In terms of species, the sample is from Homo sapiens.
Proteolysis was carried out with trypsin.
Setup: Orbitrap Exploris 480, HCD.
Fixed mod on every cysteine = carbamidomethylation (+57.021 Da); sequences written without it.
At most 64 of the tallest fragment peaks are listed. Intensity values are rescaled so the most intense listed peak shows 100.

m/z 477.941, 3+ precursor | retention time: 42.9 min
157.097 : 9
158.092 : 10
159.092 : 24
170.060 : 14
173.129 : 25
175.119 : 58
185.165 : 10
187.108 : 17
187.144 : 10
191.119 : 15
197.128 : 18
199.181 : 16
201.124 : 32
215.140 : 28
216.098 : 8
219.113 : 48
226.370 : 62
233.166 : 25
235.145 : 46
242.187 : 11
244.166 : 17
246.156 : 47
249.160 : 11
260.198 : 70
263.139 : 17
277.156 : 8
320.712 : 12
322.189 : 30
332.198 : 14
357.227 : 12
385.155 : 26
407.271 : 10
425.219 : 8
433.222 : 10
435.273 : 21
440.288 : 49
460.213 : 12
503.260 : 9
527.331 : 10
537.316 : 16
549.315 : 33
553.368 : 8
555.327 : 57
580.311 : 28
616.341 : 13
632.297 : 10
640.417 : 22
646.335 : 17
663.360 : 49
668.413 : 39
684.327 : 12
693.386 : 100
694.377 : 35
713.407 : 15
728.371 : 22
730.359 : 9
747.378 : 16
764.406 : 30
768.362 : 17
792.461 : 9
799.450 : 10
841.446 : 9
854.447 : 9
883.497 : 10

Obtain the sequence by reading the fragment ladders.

Neutral precursor mass: 1430.801 Da, from m/z 477.941 at charge 3+.

With water plus a proton (19.018) as the starting point, the y ladder from the C-terminus reads:
y1 175.119: +156.101 = R
y2 322.189: +147.070 = F
y3 435.273: +113.084 = L/I
y4 549.315: +114.042 = N
y5 663.360: +114.045 = N
y6 764.406: +101.046 = T
MH+ exceeds the last y ion by 667.40, corresponding to a stretch that the mass alone does not identify

Starting from a proton (1.007), the b series reads from the N-terminus:
b2 201.124: +200.117 = a gap that fits L/I + S, or T + V (order open)
b3 357.227: +156.103 = R
b5 555.327: +198.100 = a gap that fits P + T (order open)
b6 668.413: +113.086 = L/I
b8 883.497: +215.084 = a gap that fits N + T, or Q + S (order open)

The steps fix {200.117}R{198.100}LTNNLFR, where a mass stands for residues that they leave open. L stands for leucine or isoleucine, which have the same mass.

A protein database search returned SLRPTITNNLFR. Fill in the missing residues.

- SL: calculated 200.116, observed 200.117
- PT: calculated 198.100, observed 198.100
Its calculated mass is 1430.799 Da, and the precursor gives 1430.801.

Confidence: 99%
Peaks accounted for: 158.092 = y1-NH3, 173.129 = a2, 175.119 = y1, 201.124 = b2, 322.189 = y2, 357.227 = b3, 435.273 = y3, 527.331 = a5, 537.316 = b5-H2O, 549.315 = y4, 555.327 = b5, 640.417 = a6, 646.335 = y5-NH3, 663.360 = y5, 668.413 = b6, 747.378 = y6-NH3, 764.406 = y6, 883.497 = b8